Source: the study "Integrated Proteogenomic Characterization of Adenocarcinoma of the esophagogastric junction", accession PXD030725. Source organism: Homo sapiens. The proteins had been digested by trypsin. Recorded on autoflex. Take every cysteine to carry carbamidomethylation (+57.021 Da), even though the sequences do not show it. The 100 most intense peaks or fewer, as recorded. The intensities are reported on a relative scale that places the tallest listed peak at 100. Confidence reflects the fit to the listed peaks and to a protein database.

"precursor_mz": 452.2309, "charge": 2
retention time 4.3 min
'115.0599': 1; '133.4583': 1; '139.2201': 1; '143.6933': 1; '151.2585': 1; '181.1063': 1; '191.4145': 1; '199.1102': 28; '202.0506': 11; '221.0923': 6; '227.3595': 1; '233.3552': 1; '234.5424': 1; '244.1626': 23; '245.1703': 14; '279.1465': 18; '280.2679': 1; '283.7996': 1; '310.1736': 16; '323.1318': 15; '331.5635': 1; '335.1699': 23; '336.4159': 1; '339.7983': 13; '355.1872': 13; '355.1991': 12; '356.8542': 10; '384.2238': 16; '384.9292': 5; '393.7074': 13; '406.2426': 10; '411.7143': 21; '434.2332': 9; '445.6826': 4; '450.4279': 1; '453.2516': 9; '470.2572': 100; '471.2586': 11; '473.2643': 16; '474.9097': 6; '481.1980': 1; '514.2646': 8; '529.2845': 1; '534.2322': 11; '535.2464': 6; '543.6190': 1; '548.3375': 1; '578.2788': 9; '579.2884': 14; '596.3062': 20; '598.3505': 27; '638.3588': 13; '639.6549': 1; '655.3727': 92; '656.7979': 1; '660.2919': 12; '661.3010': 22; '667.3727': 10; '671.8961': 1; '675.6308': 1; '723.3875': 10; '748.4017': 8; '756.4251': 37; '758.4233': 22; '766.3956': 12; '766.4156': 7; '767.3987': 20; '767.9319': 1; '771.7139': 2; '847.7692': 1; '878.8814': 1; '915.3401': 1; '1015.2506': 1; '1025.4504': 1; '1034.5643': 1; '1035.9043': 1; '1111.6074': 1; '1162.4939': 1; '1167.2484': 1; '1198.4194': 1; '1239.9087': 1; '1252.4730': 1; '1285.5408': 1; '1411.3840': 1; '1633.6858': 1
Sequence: M[Oxidation]TGKPEPK (0.98)
Modified residues: oxidation on M1 | Formula: C38H66N10O13S | Calculated mass: 902.4532 Da | Mass error: -6.5 ppm | Backbone bonds with an ion: 5 of 7 | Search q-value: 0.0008 | Protein match: 5'-nucleotidase domain-containing protein 1 (NT5DC1, Q5TFE4) | Organism: Homo sapiens
Fragment ions: 221.0923 = a2 | 244.1626 = y2 | 355.1991 = y3-H2O | 384.2238 = int. TGKP | 470.2572 = y4 | 471.2586 = y4 iso1 | 598.3505 = y5 | 655.3727 = y6 | 660.2919 = b6 | 756.4251 = y7